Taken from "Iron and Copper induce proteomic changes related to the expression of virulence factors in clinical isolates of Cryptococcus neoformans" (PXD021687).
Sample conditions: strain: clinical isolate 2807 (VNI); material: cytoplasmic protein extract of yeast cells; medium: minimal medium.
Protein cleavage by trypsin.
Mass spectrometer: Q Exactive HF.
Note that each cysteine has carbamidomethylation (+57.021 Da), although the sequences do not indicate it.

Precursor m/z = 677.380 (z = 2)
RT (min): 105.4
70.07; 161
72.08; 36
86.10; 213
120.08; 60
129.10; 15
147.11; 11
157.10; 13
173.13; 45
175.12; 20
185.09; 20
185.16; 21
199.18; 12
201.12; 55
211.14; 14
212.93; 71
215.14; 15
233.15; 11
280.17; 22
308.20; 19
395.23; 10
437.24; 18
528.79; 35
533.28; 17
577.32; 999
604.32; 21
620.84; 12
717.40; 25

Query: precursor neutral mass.
1352.745 Da, found by subtracting 1.00728 from the m/z and multiplying the difference by 2.

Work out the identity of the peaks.
| m/z | ion |
|---|---|
| 70.07 | imm(P) |
| 86.10 | imm(L/I) |
| 157.10 | int. SP-CO |
| 173.13 | a2+ |
| 175.12 | y1+ |
| 185.09 | int. SP |
| 201.12 | b2+ |
| 211.14 | int. PL |
| 280.17 | b3-H2O+ |
| 308.20 | int. PPL |
| 395.23 | b4+ |
| 437.24 | int. PPLE |
| 528.79 | y9++ |
| 533.28 | y4+ |
| 577.32 | y10++ |
| 604.32 | y5+ |
| 620.84 | y11++ |
| 717.40 | y6+ |

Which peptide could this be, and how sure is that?
1. LSPPLELATWAR	almost certain

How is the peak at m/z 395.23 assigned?
What appears at m/z 395.23 is b4+, namely the first 4 residues (LSPP), charge 1+.

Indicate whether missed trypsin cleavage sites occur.
There are none.

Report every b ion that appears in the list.
b2 and b4.